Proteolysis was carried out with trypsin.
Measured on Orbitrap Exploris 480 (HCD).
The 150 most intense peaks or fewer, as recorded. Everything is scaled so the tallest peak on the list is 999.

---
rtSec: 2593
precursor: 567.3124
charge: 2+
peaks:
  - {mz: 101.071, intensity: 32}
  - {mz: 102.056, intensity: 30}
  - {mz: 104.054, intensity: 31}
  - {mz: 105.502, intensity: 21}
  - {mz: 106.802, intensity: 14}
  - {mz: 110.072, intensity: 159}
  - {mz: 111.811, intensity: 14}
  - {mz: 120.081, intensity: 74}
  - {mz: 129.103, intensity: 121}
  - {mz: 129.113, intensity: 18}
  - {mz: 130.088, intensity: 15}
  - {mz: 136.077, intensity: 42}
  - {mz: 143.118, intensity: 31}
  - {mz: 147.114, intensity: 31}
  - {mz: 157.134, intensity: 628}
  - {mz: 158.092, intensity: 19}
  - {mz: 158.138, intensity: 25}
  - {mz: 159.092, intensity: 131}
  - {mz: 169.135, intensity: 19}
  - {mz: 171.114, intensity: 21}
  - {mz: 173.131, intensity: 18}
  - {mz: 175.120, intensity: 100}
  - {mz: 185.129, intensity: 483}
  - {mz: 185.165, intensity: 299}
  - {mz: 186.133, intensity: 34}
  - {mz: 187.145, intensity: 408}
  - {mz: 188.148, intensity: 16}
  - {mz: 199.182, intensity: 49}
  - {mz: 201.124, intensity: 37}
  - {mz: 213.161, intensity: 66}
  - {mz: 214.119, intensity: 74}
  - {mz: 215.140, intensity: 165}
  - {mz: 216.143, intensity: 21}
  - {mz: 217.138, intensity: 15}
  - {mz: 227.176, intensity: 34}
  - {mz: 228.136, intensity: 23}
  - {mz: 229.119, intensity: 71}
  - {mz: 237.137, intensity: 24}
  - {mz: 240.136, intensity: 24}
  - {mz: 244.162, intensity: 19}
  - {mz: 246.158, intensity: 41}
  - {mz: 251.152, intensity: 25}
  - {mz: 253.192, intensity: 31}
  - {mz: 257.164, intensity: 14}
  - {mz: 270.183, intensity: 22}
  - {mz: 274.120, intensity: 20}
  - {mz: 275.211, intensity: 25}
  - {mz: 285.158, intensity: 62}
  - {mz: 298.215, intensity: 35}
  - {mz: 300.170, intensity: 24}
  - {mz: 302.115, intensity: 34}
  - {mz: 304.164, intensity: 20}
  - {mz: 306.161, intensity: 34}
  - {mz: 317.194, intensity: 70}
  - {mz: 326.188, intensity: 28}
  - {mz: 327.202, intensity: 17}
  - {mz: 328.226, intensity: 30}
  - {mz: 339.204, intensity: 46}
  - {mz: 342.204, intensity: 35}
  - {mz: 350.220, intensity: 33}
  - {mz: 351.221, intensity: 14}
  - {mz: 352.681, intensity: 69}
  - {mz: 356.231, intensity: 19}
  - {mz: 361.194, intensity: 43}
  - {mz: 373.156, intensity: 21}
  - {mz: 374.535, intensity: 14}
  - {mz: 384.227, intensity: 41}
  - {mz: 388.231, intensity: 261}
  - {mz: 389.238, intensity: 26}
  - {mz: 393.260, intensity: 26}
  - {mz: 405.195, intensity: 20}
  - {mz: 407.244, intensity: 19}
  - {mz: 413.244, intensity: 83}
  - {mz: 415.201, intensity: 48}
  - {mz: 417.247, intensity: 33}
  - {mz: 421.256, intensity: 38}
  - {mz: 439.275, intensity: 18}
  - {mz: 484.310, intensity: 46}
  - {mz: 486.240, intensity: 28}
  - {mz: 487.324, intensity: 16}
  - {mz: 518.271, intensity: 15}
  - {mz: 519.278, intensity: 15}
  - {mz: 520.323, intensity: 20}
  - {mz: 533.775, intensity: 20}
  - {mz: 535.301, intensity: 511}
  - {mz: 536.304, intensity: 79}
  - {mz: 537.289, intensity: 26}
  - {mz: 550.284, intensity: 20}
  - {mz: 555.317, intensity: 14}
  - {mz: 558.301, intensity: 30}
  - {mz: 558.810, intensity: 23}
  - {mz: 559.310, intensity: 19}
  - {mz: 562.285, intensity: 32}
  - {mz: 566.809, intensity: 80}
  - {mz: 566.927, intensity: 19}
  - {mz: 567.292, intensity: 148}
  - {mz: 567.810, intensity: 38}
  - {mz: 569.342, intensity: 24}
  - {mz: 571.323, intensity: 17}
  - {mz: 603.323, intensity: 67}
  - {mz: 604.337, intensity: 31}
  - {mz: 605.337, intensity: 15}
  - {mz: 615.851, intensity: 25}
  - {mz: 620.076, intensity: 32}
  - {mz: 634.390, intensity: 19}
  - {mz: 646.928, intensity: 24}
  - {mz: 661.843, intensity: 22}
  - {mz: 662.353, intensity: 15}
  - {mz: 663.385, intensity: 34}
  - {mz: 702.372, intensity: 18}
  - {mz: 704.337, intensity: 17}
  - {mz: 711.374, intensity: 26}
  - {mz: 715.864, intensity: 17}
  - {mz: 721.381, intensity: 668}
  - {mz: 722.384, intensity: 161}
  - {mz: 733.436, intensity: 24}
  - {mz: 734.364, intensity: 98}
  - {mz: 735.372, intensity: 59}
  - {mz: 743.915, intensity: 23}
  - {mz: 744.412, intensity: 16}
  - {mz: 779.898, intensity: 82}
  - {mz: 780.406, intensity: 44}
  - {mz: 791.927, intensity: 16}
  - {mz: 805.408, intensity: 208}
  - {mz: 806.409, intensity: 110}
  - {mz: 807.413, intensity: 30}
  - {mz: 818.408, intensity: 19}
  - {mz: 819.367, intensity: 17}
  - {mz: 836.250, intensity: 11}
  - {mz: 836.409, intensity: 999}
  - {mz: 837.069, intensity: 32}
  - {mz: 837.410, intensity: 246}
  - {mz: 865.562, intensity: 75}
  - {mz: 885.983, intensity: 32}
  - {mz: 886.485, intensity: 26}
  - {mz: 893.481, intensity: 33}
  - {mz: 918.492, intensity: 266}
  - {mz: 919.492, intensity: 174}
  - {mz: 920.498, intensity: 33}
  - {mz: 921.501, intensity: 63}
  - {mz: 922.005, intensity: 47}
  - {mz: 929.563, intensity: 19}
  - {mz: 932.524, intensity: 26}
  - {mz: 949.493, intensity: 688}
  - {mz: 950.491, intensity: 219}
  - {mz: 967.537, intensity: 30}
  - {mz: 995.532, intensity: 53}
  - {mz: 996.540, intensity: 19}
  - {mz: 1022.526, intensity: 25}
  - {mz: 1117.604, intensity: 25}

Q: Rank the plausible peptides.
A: ALLDWFAAAR
Reliability: almost certain, 99%
Runners-up: none close

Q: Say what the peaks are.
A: 175.120 = y1, 246.158 = y2, 317.194 = y3, 388.231 = y4, 535.301 = y5, 721.381 = y6, 361.194 = y6(2+), 836.409 = y7, 949.493 = y8, 185.129 = b2, 298.215 = b3, 413.244 = b4, 158.092 = y1-17, 300.170 = y3-17, 518.271 = y5-17, 352.681 = y6-17(2+), 157.134 = a2, 558.301 = precursor-18(2+), 199.182 = int LL-28, 201.124 = int LD-28, 214.119 = int AAA, 227.176 = int LL, 229.119 = int LD, 274.120 = int DW-28, 302.115 = int DW, 342.204 = int LLD, 405.195 = int WFA, 415.201 = int LDW, 120.081 = Imm-F, 129.113 = Imm-R, 159.092 = Imm-W, 158.138 = a2 M+1, 186.133 = b2 M+1, 389.238 = y4 M+1, 536.304 = y5 M+1, 722.384 = y6 M+1, 837.410 = y7 M+1, 950.491 = y8 M+1
Another precursor seems to contribute: LVGGVAVIHVGAATETEMKEKK, charge 4, m/z 567.57; its peaks: 147.114 = y1, 213.161 = b2, 270.183 = b3, 275.211 = y2, 327.202 = b4, 663.385 = y5, 893.481 = y7, 1022.526 = y8